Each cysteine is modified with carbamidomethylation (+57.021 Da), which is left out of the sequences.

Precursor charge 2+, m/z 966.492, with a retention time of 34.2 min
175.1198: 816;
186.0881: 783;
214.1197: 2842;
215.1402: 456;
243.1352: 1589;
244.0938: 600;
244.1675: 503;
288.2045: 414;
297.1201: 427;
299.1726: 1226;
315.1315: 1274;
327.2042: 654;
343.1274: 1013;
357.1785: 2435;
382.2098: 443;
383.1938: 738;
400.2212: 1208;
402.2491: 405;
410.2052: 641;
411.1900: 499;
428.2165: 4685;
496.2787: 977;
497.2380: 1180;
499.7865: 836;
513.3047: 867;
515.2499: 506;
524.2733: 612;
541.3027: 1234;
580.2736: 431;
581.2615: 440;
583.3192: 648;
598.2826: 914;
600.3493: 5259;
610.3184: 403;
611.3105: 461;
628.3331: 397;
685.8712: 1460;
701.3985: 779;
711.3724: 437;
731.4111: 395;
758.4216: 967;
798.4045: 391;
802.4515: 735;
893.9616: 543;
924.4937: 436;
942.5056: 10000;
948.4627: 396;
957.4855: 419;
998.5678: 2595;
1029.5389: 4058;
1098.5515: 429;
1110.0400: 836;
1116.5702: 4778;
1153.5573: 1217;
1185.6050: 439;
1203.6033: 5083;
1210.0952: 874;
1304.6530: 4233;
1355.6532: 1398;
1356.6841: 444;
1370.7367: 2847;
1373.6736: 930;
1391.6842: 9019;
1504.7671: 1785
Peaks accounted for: {"y9": 942.5056, "y14": 1391.6842, "y5": 600.3493, "y12": 1203.6033, "y11": 1116.5702, "b4": 428.2165, "y13": 1304.6530, "y10": 1029.5389, "b3": 357.1785, "y15": 1504.7671, "b2": 243.1352, "internal-ENA": 315.1315, "b5": 541.3027, "internal-NAL": 299.1726, "a4": 400.2212, "y7": 758.4216, "y14-H2O": 1373.6736, "a5": 513.3047, "y1": 175.1198, "internal-NA": 186.0881, "y6": 701.3985, "y5-NH3": 583.3192, "b4-H2O": 410.2052, "b5-NH3": 524.2733, "internal-EN": 244.0938, "b4-NH3": 411.1900, "b6-NH3": 611.3105, "a2": 215.1402, "b7-H2O": 711.3724, "y9-H2O": 924.4937, "y11-H2O": 1098.5515, "internal-ENA-H2O": 297.1201, "precursor-H2O²⁺": 957.4855, "y2": 288.2045, "y3": 402.2491, "b6-H2O": 610.3184, "b6": 628.3331, "b8-H2O": 798.4045}
Interpretation: IENALSTSSSPSGTPTNLR (confident)
Modified residues: none; Molecular formula: C79H134N24O32; Share of listed intensity explained: 73%; Backbone bonds with an ion: 15 of 18; Source protein: Rho GTPase-activating protein 7 (DLC1, Q96QB1); Neutral mass: 1930.969 Da

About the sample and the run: Sample source (organism): Homo sapiens. The method of fragmentation was HCD.